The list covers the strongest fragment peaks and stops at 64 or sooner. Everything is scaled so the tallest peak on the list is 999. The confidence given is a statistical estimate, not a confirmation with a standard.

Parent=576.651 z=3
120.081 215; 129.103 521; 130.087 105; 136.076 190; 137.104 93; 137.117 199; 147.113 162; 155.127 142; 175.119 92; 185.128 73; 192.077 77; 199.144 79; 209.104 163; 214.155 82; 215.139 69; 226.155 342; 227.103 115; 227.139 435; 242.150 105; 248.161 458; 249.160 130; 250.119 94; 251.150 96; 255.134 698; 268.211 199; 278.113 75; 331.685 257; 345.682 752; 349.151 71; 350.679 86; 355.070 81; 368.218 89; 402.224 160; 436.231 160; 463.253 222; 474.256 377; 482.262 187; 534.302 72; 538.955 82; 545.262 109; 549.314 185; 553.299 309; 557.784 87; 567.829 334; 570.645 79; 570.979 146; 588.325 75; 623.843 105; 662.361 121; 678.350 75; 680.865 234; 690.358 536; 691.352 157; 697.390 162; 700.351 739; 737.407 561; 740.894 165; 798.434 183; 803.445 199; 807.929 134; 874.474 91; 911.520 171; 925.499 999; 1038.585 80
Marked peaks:
mz,ion
147.113,y1 +K
248.161,y2 +T
474.256,y4 +PE
700.351,y6 +PE
350.679,y6(2+)
925.499,y8 +PK
463.253,y8(2+)
1038.585,y9 +I
588.325,y10(2+) +H
623.843,y11(2+) +A
680.865,y12(2+) +N
737.407,y13(2+) +L
255.134,b2 +[Delta:H(2)C(2)]-LD
368.218,b3 +L
482.262,b4 +N
553.299,b5 +A
690.358,b6 +H
345.682,b6(2+)
803.445,b7 +I
402.224,b7(2+)
740.894,b13(2+)
129.103,y1-18
130.087,y1-17
227.139,a2
662.361,a6
570.645,precursor-18(3+)
570.979,precursor-17(3+)
209.104,internal AH
226.155,internal PK
227.103,internal PE
251.150,internal HI
436.231,internal LNAH
678.350,internal PKPEPE
ID: [Delta:H(2)C(2)]-LDLNAHIPKPEPETK (65%); another sequence or form (35%)
Precursor neutral mass: 1726.931 Da

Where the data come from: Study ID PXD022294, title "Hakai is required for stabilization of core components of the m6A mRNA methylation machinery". This one is from Drosophila melanogaster. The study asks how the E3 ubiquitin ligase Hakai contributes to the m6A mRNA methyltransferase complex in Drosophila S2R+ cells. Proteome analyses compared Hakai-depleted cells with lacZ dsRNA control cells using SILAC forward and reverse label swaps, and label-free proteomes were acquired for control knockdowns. Digestion of the proteins employed trypsin. The spectra come from Q Exactive Plus, and fragmentation was by HCD.